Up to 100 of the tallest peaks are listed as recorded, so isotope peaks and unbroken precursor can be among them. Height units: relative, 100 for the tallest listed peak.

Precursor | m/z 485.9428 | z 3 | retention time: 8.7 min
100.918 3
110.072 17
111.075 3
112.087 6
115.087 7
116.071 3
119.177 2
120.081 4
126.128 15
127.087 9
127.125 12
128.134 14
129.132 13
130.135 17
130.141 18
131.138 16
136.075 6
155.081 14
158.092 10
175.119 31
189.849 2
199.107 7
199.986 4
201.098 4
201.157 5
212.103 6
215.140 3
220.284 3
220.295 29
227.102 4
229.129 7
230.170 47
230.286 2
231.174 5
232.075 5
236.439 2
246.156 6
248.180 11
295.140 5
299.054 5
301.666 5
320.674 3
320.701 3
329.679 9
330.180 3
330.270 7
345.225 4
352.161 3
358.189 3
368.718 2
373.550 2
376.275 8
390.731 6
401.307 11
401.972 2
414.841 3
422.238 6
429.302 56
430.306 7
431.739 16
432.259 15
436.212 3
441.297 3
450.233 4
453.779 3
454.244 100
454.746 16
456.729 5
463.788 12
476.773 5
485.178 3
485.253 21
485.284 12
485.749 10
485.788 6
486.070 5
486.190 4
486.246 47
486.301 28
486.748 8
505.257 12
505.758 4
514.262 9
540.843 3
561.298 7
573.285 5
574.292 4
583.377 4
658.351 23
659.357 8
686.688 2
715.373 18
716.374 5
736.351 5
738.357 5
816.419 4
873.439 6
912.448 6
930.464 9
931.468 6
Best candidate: K[TMT6plex]APGGTGPESVAR
Estimated confidence: 0.98
Alternatives: n/a
Modified residues: a TMT 6/10/11-plex tag on K1 | Elemental formula: C59[13C]4H107N18[15N]O20 | Theoretical neutral mass: 1454.8044 Da | Precursor error: +1.5 ppm | Intensity explained: 48% | Source protein: Argininosuccinate lyase (argH, A0ABX6NEH3) | Observed mass: 1454.807 Da | Residues whose order the peaks leave open: K1-A2
Ion assignments:
m/z 112.087: Imm-R-17
m/z 126.128: reporter ion
m/z 127.125: reporter ion
m/z 128.134: reporter ion
m/z 129.132: reporter ion
m/z 130.135: reporter ion
m/z 130.141: reporter ion
m/z 131.138: reporter ion
m/z 158.092: y1-17
m/z 175.119: y1
m/z 212.103: int. PGG
m/z 229.129: y2-17
m/z 230.170: tag ion
m/z 231.174: tag ion 13C
m/z 246.156: y2
m/z 320.674: y6-18(2+)
m/z 320.701: b5(2+)
m/z 329.679: y6(2+)
m/z 330.180: y6(2+) 13C
m/z 330.270: a1
m/z 345.225: y3
m/z 358.189: y7(2+)
m/z 390.731: b7-18(2+)
m/z 401.307: a2
m/z 429.302: b2
m/z 430.306: b2 13C
m/z 432.259: y4
m/z 456.729: y10-18(2+)
m/z 505.257: y11-18(2+)
m/z 505.758: y11-18(2+) 13C
m/z 514.262: y11(2+)
m/z 561.298: y5
m/z 583.377: b4
m/z 658.351: y6
m/z 659.357: y6 13C
m/z 715.373: y7
m/z 716.374: y7 13C
m/z 816.419: y8
m/z 873.439: y9
m/z 912.448: y10-18
m/z 930.464: y10
m/z 931.468: y10 13C

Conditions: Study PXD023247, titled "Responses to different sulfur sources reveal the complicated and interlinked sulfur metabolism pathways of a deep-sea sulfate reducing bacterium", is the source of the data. The material is from Oceanidesulfovibrio marinus. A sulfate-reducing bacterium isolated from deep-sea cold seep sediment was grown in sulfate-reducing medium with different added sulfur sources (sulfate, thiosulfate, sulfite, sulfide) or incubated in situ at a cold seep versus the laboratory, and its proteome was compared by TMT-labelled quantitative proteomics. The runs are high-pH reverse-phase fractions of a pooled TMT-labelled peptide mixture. Protein cleavage by trypsin. Instrument: Q Exactive Plus, HCD.